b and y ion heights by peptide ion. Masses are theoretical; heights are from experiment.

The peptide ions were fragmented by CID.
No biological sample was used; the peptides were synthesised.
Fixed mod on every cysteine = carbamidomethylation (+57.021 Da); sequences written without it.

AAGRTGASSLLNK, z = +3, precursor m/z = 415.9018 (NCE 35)
143.081 5 b2+
287.682 2 y5++
293.159 3 b7++
331.198 3 y6++
336.675 3 b8++
374.240 8 y3+
380.191 2 b9++
436.733 3 b10++
487.324 4 y4+
514.273 2 b6+
550.296 1 b12++
552.312 100 y11++
574.356 5 y5+
585.310 4 b7+
587.831 22 y12++
661.388 4 y6+
672.342 1 b8+

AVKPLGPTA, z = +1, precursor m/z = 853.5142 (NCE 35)
288.155 3 y3+
345.177 6 y4+
396.261 10 b4+
458.261 1 y5+
509.345 9 b5+
555.314 100 y6+
566.366 11 b6+
683.409 22 y7+
764.466 7 b8+
782.477 2 y8+

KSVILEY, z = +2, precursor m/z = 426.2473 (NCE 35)
182.081 47 y1+
216.134 2 b2+
311.124 13 y2+
315.203 4 b3+
335.710 4 b6++
537.292 5 y4+
541.371 29 b5+
670.413 100 b6+

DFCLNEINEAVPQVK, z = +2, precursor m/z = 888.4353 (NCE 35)
423.133 2 b3+
471.293 100 y4+
536.217 1 b4+
570.361 9 y5+
641.398 4 y6+
650.260 1 b5+
757.388 4 y13++
770.441 3 y7+
779.303 4 b6+
997.568 6 y9+
1006.430 1 b8+
1126.610 3 y10+
1135.472 3 b9+
1206.510 8 b10+
1240.653 5 y11+
1305.578 75 b11+
1353.737 2 y12+
1629.758 3 b14+

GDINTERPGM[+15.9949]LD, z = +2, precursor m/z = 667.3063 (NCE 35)
247.129 6 y2+
286.140 3 b3+
394.164 1 y3+
400.183 5 b4+
501.230 9 b5+
524.740 5 y9++
544.245 13 b10++
548.238 96 y5+
581.282 9 y10++
600.788 50 b11++
630.273 14 b6+
638.796 2 y11++
704.340 41 y6+
786.374 100 b7+
833.382 26 y7+
934.430 21 y8+
940.448 2 b9+
1048.473 15 y9+
1087.484 15 b10+

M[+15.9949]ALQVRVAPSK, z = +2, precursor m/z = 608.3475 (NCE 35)
219.080 4 b2+
234.145 5 y2+
331.198 51 y3+
332.164 17 b3+
358.200 2 b6++
402.235 7 y4+
407.734 2 b7++
442.769 1 y8++
443.252 4 b8++
460.222 4 b4+
491.779 3 b9++
499.311 16 y9++
501.303 13 y5+
535.295 3 b10++
559.291 5 b5+
657.404 15 y6+
715.392 5 b6+
756.473 15 y7+
814.460 10 b7+
884.531 20 y8+
885.497 100 b8+
982.550 1 b9+
997.615 8 y9+
1068.652 1 y10+
1069.582 8 b10+

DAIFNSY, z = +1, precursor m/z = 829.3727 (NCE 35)
269.113 2 y2+
300.155 16 b3+
383.156 11 y3+
447.224 19 b4+
530.225 51 y4+
561.267 36 b5+
643.309 20 y5+
648.299 100 b6+
714.346 2 y6+

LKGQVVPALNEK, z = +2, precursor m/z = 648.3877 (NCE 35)
242.186 10 b2+
390.198 6 y3+
427.266 6 b4+
499.287 2 y9++
503.282 10 y4+
526.335 19 b5+
527.798 4 y10++
574.320 8 y5+
575.335 6 b11++
591.846 21 y11++
625.403 69 b6+
671.372 90 y6+
770.441 58 y7+
869.509 31 y8+
906.577 8 b9+
997.568 8 y9+
1020.620 8 b10+
1054.589 100 y10+
1149.663 4 b11+

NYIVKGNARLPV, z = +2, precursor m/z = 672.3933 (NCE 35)
215.139 8 y2+
278.114 19 b2+
328.223 5 y3+
391.198 69 b3+
427.764 13 y8++
477.298 11 y9++
484.324 15 y4+
490.266 16 b4+
508.785 7 b9++
533.840 28 y10++
555.361 74 y5+
565.327 16 b10++
613.854 29 b11++
615.372 15 y11++
618.361 5 b5+
726.426 100 y7+
789.425 3 b7+
854.521 57 y8+
860.462 1 b8+
953.589 50 y9+
1016.564 7 b9+
1066.673 8 y10+
1129.648 17 b10+